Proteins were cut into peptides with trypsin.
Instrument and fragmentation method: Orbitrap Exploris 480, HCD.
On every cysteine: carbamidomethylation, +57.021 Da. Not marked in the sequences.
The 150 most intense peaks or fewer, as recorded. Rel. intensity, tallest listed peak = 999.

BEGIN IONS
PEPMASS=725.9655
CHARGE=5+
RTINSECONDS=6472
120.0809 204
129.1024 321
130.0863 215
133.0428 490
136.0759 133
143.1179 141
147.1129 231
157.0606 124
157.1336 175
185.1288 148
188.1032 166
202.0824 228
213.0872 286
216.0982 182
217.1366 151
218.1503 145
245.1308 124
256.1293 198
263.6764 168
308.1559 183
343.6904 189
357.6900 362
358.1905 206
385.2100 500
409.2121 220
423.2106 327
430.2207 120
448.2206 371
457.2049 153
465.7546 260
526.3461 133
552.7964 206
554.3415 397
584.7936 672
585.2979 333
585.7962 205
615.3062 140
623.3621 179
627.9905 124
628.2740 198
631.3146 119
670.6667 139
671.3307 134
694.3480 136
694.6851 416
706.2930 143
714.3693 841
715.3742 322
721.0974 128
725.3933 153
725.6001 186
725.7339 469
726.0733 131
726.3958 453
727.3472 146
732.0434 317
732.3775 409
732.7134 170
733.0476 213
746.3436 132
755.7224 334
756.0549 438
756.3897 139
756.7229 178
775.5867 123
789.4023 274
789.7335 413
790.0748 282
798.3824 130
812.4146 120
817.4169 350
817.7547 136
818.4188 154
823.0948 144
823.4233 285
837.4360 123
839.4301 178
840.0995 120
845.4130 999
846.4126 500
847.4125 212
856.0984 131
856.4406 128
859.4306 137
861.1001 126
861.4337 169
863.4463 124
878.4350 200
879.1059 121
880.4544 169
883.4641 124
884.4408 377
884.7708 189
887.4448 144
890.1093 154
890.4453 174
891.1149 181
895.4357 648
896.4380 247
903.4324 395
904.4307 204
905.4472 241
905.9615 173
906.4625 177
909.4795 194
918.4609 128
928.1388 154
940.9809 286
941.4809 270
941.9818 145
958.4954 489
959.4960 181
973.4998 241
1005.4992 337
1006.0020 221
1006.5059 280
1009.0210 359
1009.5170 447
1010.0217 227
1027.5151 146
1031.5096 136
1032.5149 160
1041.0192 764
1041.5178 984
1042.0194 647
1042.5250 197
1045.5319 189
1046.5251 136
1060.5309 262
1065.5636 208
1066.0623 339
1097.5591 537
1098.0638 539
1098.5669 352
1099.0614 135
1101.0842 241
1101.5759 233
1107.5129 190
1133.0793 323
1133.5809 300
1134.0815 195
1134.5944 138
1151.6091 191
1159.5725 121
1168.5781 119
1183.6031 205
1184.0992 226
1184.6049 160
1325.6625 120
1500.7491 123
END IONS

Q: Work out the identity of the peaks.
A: y1 147.1129, y2 218.1503, y7 903.4324, y9 1168.5781, y9 2+ 584.7936, y13 2+ 812.4146, y15 2+ 940.9809, y16 2+ 1005.4992, y16 3+ 670.6667, y17 2+ 1041.0192, y17 3+ 694.3480, y18 2+ 1097.5591, y18 3+ 732.0434, y19 2+ 1133.0793, y19 3+ 755.7224, y20 2+ 1183.6031, y20 3+ 789.4023, y21 3+ 823.0948, y22 3+ 861.1001, y23 3+ 890.1093, b5 554.3415, b6 714.3693, b6 2+ 357.6900, b7 845.4130, b7 2+ 423.2106, b8 958.4954, b9 1045.5319, b10 1159.5725, y1-H2O 129.1024, y1-NH3 130.0863, y7-CH4SO 839.4301, y9-CH4SO 2+ 552.7964, y16-CH4SO 2+ 973.4998, y17-CH4SO 2+ 1009.0210, y18-CH4SO 2+ 1065.5636, y19-CH4SO 2+ 1101.0842, y20-CH4SO 2+ 1151.6091, y23-H2O 2+ 1325.6625, b9-H2O 1027.5151, a5 526.3461, a7 817.4169, int. AI-CO 157.1336, int. AI 185.1288, int. NT-CO 188.1032, int. SN 202.0824, int. NT 216.0982, int. ML-CO 217.1366, int. ML 245.1308, int. AIAE 385.2100, Imm-F 120.0809, Imm-C(cam) 133.0428, Imm-Y 136.0759, b6 2+ M+1 358.1905, y9 2+ M+1 585.2979, y9 2+ M+2 585.7962, b6 M+1 715.3742, y18 3+ M+1 732.3775, y18 3+ M+2 732.7134, y18 3+ M+3 733.0476, y19 3+ M+1 756.0549, y19 3+ M+2 756.3897, y19 3+ M+3 756.7229, y20 3+ M+1 789.7335, y20 3+ M+2 790.0748, a7 M+1 818.4188, y21 3+ M+1 823.4233, b7 M+1 846.4126, b7 M+2 847.4125, y22 3+ M+1 861.4337, y23 3+ M+1 890.4453, y7 M+1 904.4307, y15 2+ M+1 941.4809, y15 2+ M+2 941.9818, b8 M+1 959.4960, y16 2+ M+1 1006.0020, y16 2+ M+2 1006.5059, y17-CH4SO 2+ M+1 1009.5170, y17-CH4SO 2+ M+2 1010.0217, y17 2+ M+1 1041.5178, y17 2+ M+2 1042.0194, y17 2+ M+3 1042.5250, y18-CH4SO 2+ M+1 1066.0623, y18 2+ M+1 1098.0638, y18 2+ M+2 1098.5669, y18 2+ M+3 1099.0614, y19 2+ M+1 1133.5809, y19 2+ M+2 1134.0815, y20 2+ M+1 1184.0992, y20 2+ M+2 1184.6049

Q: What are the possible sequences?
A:
  VQRAVCMLSNTTAIAEAWARLDHKFDLM(ox)YAK (almost certain)

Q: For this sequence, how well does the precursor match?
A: theoretical_mz=725.9673; error=-2.5 ppm.